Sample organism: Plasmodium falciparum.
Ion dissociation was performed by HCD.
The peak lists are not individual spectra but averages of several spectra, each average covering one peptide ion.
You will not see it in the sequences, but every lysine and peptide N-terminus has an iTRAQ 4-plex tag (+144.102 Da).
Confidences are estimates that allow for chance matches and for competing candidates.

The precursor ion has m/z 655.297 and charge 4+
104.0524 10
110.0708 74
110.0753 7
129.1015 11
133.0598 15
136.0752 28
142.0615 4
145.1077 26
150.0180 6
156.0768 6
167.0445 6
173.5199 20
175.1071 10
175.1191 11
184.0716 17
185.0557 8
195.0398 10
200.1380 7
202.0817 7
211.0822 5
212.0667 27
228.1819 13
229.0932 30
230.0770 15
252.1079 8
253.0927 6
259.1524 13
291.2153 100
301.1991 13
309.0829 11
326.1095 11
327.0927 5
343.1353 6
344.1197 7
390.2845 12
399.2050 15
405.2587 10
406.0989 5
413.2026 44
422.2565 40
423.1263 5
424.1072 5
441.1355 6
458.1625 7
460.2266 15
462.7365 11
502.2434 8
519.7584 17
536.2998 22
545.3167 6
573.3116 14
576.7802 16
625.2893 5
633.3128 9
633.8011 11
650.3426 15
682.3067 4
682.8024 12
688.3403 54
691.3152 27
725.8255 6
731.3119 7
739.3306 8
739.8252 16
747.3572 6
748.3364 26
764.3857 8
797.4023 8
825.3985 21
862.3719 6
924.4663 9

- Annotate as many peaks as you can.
  104.05 -> immonium M; 110.07 -> immonium H; 145.11 -> whole tag; 184.07 -> internal SN-H2O; 202.08 -> internal SN; 229.09 -> internal NN; 230.08 -> internal ND; 253.09 -> internal DH; 259.15 -> b1; 291.22 -> y1; 343.14 -> internal NNN; 344.12 -> internal NND; 413.20 -> b6^2; 422.26 -> y2; 458.16 -> internal NNND; 460.23 -> b3; 462.74 -> b7^2; 519.76 -> b8^2; 536.30 -> y3; 545.32 -> a4; 573.31 -> b4; 576.78 -> b9^2; 625.29 -> b10-NH3^2; 633.31 -> y4-NH3; 633.80 -> b10^2; 650.34 -> y4; 682.31 -> b11-H2O^2; 682.80 -> b11-NH3^2; 688.34 -> b5; 691.32 -> b11^2; 739.33 -> b12-H2O^2; 739.83 -> b12-NH3^2; 747.36 -> y5-NH3; 748.34 -> b12^2; 764.39 -> y5; 797.40 -> a6; 825.40 -> b6; 862.37 -> b14-NH3^2; 924.47 -> b7

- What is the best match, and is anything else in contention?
  #1 NSNLDHVNNNDNMNNNNNMK [high, 99%]

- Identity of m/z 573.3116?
  The signal at m/z 573.3116 corresponds to b4, namely the first 4 residues (NSNL), charge 1+.